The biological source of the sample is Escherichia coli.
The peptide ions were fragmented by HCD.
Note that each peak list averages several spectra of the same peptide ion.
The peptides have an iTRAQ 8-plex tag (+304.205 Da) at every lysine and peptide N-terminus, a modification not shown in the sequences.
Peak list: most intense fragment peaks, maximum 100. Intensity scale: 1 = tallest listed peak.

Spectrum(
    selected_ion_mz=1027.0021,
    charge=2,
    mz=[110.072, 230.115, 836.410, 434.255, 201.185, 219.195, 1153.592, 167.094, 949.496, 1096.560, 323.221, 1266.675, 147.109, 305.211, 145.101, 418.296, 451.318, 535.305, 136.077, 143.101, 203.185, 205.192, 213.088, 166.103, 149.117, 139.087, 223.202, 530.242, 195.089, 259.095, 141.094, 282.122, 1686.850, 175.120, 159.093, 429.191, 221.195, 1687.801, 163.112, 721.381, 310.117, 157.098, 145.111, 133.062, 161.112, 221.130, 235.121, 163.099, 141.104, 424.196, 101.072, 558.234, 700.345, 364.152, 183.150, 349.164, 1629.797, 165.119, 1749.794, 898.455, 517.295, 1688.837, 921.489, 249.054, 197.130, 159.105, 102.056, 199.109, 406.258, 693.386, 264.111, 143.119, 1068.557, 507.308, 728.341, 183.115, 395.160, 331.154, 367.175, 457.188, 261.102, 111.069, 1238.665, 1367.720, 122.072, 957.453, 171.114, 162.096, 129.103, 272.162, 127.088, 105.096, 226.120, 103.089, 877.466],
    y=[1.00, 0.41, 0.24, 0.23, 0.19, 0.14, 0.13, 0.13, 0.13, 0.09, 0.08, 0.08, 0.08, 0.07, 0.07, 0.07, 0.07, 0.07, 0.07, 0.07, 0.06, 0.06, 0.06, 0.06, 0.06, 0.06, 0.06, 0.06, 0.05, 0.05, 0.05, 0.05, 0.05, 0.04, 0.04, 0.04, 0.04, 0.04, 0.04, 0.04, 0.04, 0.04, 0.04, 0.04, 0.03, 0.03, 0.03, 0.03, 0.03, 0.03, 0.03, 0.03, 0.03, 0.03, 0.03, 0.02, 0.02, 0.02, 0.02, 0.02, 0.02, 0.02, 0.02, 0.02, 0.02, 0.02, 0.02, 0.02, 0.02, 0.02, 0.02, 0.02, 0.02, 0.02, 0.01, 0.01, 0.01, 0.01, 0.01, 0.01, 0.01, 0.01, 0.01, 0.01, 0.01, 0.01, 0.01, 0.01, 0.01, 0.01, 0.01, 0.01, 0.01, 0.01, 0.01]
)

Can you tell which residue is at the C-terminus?
Asparagine, N.

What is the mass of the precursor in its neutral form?
Result 2051.990 Da; calc: (m/z − 1.00728) × 2.

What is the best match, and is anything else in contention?
ETWDLFGITFDGHPN (very high, 99%)

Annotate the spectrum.
133.06 is y1 +N | 230.12 is y2 +P | 367.18 is y3 +H | 424.20 is y4 +G | 957.45 is y9 | 434.26 is b1 +E | 535.31 is b2 +T | 721.38 is b3 +W | 836.41 is b4 +D | 949.50 is b5 +L | 1096.56 is b6 +F | 1153.59 is b7 +G | 1266.68 is b8 +I | 1367.72 is b9 +T | 1629.80 is b11 +FD | 1686.85 is b12 +G | 213.09 is y2-17 | 349.16 is y3-18 | 517.30 is b2-18 | 406.26 is a1 | 507.31 is a2 | 693.39 is a3 | 1238.67 is a8 | 143.12 is internal GI-28 | 167.09 is internal GH-28 | 171.11 is internal GI | 195.09 is internal GH | 235.12 is internal HP | 272.16 is internal GIT | 310.12 is internal DGH | 364.15 is internal TFD | 457.19 is internal FDGH | 102.06 is imm E | 110.07 is imm H | 159.09 is imm W | 305.21 is whole tag